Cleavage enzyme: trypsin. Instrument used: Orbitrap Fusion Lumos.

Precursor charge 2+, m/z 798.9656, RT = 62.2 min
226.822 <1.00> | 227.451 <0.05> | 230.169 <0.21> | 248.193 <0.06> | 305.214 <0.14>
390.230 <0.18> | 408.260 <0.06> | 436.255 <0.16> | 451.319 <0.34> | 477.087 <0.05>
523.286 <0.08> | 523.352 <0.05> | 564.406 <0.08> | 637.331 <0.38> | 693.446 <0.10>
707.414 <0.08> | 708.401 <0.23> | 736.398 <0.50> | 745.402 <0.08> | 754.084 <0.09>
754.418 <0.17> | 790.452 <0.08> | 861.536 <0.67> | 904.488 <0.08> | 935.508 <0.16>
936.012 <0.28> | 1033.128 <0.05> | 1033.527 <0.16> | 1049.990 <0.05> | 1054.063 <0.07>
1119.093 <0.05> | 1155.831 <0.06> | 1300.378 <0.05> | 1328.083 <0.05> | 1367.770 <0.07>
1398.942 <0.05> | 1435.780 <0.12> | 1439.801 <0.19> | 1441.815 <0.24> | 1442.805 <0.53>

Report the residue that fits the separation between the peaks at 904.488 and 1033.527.
A gap of 129.039 fits glutamate (E), residue mass 129.043.

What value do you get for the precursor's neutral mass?
Neutral mass = 2 × (m/z − 1.00728) = 1595.917 Da.

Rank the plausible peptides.
[+304.2071]-MSNVPAELK[+304.2071] (confidence 0.99)

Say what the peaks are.
451.319: y1, 564.406: y2, 693.446: y3, 861.536: y5, 436.255: b1, 523.286: b2, 637.331: b3, 736.398: b4, 904.488: b6, 1033.527: b7, 408.260: a1, 708.401: a4, 790.452: p-NH3²⁺, 305.214: intact tag